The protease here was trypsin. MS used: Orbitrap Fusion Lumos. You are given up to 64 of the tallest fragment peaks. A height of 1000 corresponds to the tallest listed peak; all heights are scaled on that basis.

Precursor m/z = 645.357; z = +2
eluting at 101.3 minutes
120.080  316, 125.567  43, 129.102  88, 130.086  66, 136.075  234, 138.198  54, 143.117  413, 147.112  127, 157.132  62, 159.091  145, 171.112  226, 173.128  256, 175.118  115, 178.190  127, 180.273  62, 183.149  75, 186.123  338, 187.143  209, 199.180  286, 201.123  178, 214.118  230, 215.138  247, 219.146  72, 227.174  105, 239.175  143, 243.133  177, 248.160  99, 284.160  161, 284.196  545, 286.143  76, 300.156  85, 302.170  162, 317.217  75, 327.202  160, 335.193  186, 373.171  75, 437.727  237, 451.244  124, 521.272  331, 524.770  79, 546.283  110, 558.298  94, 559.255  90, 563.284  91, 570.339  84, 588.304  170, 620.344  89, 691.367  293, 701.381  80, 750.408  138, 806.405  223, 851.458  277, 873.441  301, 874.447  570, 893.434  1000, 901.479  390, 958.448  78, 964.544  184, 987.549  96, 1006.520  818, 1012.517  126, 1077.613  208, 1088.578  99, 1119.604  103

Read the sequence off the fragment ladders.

With m/z 645.357 and charge 2+, the precursor has a neutral mass of 1288.699 Da.

Series: y; read from: C-terminus; start: water plus a proton (19.018):
y1 147.112: +128.094 = K
y2 248.160: +101.048 = T
y3 335.193: +87.033 = S
y4 521.272: +186.079 = W
y5 620.344: +99.072 = V
y? 806.405: +186.061 = possibly W, or A + D, or E + G
y? 893.434: +87.029 = S
y? 1006.520: +113.086 = L/I
y? 1119.604: +113.084 = L/I
MH+ - last y ion: 170.10 = possibly A + V, or G + L/I

b series (read from the N-terminus; start 1.007, a proton):
b2 171.112: +170.105 = possibly A + V, or G + L/I
b3 284.196: +113.084 = L/I

These steps get as far as <gap 170.105>LLS<gap 186.061>VWSTK, leaving the gaps open. Any L could be I.

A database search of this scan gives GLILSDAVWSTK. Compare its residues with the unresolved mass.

GL accounts for the 170.105 gap (calc. 170.106).
DA accounts for the 186.061 gap (calc. 186.064).
The whole peptide comes to 1288.703 Da, against 1288.699 measured.

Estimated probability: 99%
Fragment annotation: y1+ 147.11, y2+ 248.16, y3+ 335.19, y4+ 521.27, y5+ 620.34, y7+ 806.41, y8+ 893.43, y9+ 1006.52, y10+ 1119.60, b2+ 171.11, b3+ 284.20, y1-H2O+ 129.10, y1-NH3+ 130.09, a2+ 143.12, int SDAV 373.17, imm. W 159.09
Probably mixed in: NVLLTGATGFLGK (2+), giving b2+ 214.12, y3+ 317.22, b3+ 327.20, y9+ 851.46, y10+ 964.54